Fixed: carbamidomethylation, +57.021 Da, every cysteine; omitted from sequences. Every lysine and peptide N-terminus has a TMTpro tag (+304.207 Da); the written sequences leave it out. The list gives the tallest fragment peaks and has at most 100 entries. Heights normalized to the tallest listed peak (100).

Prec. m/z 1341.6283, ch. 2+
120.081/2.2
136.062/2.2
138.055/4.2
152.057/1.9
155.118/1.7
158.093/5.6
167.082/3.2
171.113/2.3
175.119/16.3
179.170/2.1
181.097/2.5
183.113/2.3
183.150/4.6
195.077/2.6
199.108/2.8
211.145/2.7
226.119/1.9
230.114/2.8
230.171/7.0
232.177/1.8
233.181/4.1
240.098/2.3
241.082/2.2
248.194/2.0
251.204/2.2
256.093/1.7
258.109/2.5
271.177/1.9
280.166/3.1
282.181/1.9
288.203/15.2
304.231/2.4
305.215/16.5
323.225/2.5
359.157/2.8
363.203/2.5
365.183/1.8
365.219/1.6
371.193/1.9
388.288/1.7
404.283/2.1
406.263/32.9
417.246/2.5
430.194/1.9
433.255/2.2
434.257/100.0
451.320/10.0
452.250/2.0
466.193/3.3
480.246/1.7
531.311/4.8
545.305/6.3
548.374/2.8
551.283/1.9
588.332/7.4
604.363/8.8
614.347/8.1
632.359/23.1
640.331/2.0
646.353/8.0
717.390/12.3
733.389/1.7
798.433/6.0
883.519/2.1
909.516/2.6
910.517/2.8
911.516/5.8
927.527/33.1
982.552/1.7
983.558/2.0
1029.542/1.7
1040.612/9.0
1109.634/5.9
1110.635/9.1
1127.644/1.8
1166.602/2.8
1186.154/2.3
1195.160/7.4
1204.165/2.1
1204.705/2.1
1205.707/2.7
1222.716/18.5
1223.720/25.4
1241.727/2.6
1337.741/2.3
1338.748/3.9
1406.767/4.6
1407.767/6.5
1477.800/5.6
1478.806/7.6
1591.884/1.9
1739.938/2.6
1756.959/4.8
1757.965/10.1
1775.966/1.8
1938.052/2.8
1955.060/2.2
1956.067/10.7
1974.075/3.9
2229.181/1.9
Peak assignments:
y1	175.119
y2	288.203
y3	417.246
y4	545.305
y5	646.353
y6	717.390
y8	927.527
y9	1040.612
b1	434.257
b2	531.311
b3	632.359
y1-NH3	158.093
y2-NH3	271.177
y8-H2O	909.516
y10-H3PO4	1109.634
y11-H3PO4	1222.716
y12-H3PO4	1337.741
b3-H2O	614.347
b5-H3PO4	798.433
b6-H3PO4	911.516
b7-H3PO4	982.552
a1	406.263
a3	604.363
int PT-CO	171.113
int PT-H2O	181.097
int LP-CO	183.150
int PT	199.108
int LP	211.145
int TQ	230.114
int QE-H2O	240.098
int QE	258.109
int PIA	282.181
int TQE	359.157
int QEL	371.193
int ATQE	430.194
int PIATQE	640.331
tag ion	305.215
y8-H2O+i	910.517
b7-H3PO4+i	983.558
y11-H3PO4+i	1223.720
Matches:
#1 EPTPS[Phospho]IAS[Phospho]DIS[Phospho]LPIATQELR 85%
Modifications: phosphorylation on S5, phosphorylation on S8 and phosphorylation on S11
Molecular formula: C101[13C]7H184N25[15N]2O45P3
Calculated monoisotopic mass: 2681.2328 Da
Precursor error: +3.4 ppm
Matched intensity: 67%
From protein: Extended synaptotagmin-2 (Esyt2, Q3TZZ7)
Measured neutral mass: 2681.242 Da
Order not shown by the fragments: P4-S11, P13-I14

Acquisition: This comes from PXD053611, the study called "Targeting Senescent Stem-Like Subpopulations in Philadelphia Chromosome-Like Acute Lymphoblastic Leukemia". Taxonomy: Mus musculus. Sample details: run type: fraction series; material: leukemia cells from xenograft; health: CRLF2-rearranged Ph-like B-cell acute lymphoblastic leukemia; treatment: ruxolitinib in vivo; extract: TiO2 phosphopeptide enrichment; mixed channels: ruxolitinib 0, 3, 7, 28, 56 days in two xenograft models; fraction: 4. The sample was digested using trypsin. Mass spectrometer: Q Exactive HF. Fragmentation method: HCD.